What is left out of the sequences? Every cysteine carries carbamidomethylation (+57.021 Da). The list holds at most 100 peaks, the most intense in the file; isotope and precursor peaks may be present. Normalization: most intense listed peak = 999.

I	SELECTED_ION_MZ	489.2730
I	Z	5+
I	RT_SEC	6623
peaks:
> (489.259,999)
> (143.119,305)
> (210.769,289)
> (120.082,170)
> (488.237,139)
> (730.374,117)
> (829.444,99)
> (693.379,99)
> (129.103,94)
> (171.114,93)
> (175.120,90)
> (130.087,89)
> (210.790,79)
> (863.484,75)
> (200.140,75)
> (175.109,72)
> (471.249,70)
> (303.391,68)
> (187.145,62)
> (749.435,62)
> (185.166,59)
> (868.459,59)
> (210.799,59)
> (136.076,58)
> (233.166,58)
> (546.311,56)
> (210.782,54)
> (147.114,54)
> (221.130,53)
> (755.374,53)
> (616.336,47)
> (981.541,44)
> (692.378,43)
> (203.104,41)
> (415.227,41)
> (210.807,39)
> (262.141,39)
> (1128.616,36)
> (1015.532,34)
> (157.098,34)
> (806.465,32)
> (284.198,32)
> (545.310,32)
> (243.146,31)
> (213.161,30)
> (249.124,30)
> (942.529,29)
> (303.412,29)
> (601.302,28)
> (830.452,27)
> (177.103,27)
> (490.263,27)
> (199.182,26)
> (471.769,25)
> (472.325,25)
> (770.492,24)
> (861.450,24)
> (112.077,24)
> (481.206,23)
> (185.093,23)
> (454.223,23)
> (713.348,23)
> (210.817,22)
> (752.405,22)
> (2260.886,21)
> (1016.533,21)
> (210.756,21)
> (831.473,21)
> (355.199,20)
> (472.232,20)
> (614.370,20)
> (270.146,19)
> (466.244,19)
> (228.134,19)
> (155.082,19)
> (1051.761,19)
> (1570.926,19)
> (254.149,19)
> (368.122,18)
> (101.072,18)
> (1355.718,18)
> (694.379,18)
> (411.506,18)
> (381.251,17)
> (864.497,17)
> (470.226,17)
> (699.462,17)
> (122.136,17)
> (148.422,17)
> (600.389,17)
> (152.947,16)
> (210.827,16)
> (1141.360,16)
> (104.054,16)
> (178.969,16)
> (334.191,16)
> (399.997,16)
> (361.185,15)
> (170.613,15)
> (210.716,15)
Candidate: GITTFIVDRETPGLIVNKPEDK (strong, 90%)
Modifications: none
Chemical formula: C109H180N28O35
Precursor mass error: +4.9 ppm
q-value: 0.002
Residues whose order the peaks leave open: G1-I2, T3-L14, K18-E20
Fragment assignments: 120.082 is imm F, 129.103 is y(1)-H2O, 130.087 is y(1)-NH3, 143.119 is a(2), 147.114 is y(1), 171.114 is b(2), 254.149 is b(3)-H2O, 262.141 is y(2), 284.198 is internal GLI, 355.199 is b(4)-H2O, 381.251 is internal PGLI, 415.227 is y(7)^2, 470.226 is y(4)-H2O, 471.769 is y(8)^2, 616.336 is y(5), 713.348 is y(6)-NH3, 730.374 is y(6), 829.444 is y(7), 830.452 is y(7)+i, 942.529 is y(8)

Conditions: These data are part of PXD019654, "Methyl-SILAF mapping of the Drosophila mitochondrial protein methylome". The sample analysed here came from Drosophila melanogaster. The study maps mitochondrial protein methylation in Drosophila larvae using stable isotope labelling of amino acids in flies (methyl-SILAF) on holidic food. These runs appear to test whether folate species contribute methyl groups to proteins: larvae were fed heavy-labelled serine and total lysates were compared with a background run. The proteins were cleaved with trypsin. Peptides were fragmented with HCD.